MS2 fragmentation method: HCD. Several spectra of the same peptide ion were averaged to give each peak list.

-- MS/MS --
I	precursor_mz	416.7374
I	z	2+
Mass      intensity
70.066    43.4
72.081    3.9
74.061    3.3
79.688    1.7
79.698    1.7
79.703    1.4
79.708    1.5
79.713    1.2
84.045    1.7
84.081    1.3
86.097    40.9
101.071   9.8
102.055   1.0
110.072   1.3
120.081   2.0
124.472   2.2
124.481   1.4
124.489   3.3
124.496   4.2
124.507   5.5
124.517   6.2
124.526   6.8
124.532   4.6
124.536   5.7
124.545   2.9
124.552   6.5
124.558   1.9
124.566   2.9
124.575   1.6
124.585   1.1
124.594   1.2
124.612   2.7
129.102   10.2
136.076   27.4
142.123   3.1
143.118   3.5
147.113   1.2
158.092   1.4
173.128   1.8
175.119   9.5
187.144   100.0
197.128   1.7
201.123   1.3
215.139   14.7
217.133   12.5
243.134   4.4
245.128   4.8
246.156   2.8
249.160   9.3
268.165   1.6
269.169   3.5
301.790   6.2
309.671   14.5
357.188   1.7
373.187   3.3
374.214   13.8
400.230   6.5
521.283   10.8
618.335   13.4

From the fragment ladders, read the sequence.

Precursor at m/z 416.7374 and 2+, hence neutral mass 831.460 Da.

y fragments, read from the C-terminus, starting with one water and one proton (19.018):
y1 175.119: +156.101 = R
y2 246.156: +71.037 = A
y3 374.214: +128.058 = Q
y4 521.283: +147.069 = F
y5 618.335: +97.052 = P
The whole peptide (MH+) lies 214.13 above the last y ion, matching possibly L/I + T

That gives [gap 214.13]PFQAR; these steps do not settle the rest.

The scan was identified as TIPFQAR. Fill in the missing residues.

214.13 = TI (calculated 214.132)
Calculated mass 831.460 Da; observed 831.460 Da.

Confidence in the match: 99%
Ions assigned:
| m/z | ion |
|---|---|
| 70.066 | imm. P |
| 74.061 | a1 |
| 84.045 | imm. Q-NH3 |
| 86.097 | imm. L/I |
| 101.071 | imm. Q |
| 120.081 | imm. F |
| 158.092 | y1-NH3 |
| 175.119 | y1 |
| 187.144 | a2 |
| 197.128 | b2-H2O |
| 215.139 | b2 |
| 217.133 | int PF-CO |
| 245.128 | int PF |
| 246.156 | y2 |
| 309.671 | y5++ |
| 357.188 | y3-NH3 |
| 373.187 | int PFQ |
| 374.214 | y3 |
| 521.283 | y4 |
| 618.335 | y5 |